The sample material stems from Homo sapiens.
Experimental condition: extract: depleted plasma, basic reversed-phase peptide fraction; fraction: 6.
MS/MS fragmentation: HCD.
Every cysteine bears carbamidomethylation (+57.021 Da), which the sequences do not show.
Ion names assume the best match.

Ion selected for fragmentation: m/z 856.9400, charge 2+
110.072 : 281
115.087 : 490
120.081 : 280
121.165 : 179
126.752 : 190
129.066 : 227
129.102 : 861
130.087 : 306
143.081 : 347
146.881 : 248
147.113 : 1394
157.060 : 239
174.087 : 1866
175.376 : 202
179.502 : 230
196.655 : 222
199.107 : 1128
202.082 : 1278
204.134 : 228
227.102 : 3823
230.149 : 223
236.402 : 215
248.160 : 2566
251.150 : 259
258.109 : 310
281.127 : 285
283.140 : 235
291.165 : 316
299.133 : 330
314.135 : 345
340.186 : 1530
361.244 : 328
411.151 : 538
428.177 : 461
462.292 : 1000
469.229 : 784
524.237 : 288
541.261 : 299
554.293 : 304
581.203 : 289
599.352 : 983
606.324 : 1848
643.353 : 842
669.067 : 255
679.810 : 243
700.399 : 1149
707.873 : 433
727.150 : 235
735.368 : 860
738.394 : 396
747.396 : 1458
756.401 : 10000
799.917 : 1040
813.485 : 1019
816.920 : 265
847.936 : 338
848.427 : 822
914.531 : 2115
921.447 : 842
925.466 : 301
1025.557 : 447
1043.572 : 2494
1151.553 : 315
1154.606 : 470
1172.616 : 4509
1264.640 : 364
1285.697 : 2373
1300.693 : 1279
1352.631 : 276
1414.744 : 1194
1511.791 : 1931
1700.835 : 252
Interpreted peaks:
110.072: Imm-H
129.102: y1-H2O
130.087: y1-NH3
147.113: y1
174.087: a2
199.107: int. PE-CO
202.082: b2
227.102: int. PE
230.149: y2-H2O
248.160: y2
281.127: b3-H2O
299.133: b3
314.135: int. SPE
340.186: int. PEL
361.244: y3
411.151: b4-NH3
428.177: b4
462.292: y4
469.229: int. PELE
524.237: b5-NH3
541.261: b5
599.352: y5
643.353: y11^2
700.399: y6
707.873: y12^2
747.396: y13-H2O^2
756.401: y13^2
799.917: y14^2
813.485: y7
847.936: prec-H2O^2
848.427: prec-NH3^2
914.531: y8
1025.557: y9-H2O
1043.572: y9
1154.606: y10-H2O
1172.616: y10
1285.697: y11
1352.631: b12
1414.744: y12
1511.791: y13
Potential peptides: {"NSPELEETLTHTITK": "confident"}
PTMs: none | Formula: C73H121N19O28 | Precursor error: +1.5 ppm | Bonds covered: 14 of 14 | Species: Homo sapiens | Observed mass: 1711.865 Da